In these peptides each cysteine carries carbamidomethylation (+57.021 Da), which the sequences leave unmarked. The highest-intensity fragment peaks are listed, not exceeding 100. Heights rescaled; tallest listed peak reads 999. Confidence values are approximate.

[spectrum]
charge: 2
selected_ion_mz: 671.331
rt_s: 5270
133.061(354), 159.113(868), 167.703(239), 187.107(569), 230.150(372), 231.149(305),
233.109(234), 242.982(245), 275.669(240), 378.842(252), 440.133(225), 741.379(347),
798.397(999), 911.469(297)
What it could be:
1. SVEDLGPPEEAAK: 90%
Mods: none
Chemical formula: C57H92N14O23
Source protein: PsbP C-terminal domain-containing protein (LOC112277399, A0A2K1IE39)
Location: 172-184
Protein's organism: Physcomitrium patens
Observed mass: 1340.647 Da
Stretches of unproven order: S1-V2, E3-D4, P7-K13
Fragment assignments:
* 798.40 = y8
* 159.11 = a2
* 187.11 = b2
* 741.38 = y7
* 911.47 = y9

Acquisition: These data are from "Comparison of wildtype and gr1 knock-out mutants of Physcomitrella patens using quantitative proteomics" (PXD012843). Sample organism: Physcomitrium patens. The study asks how loss of the plastid/mitochondrial glutathione reductase GR1 affects the moss proteome and redox balance. Wild-type background (redox sensor line) and gr1 knockout protonema were metabolically labelled with 15N and mixed, under low light or after 1 h of high light, with one label swap per light condition. Sample details: material: protonema; treatment: high light; time: 1 h; mixed genotypes: wild type background (plastid roGFP2 sensor line) and gr1 knockout. For digestion, trypsin was used. Acquisition: HCD on Q Exactive.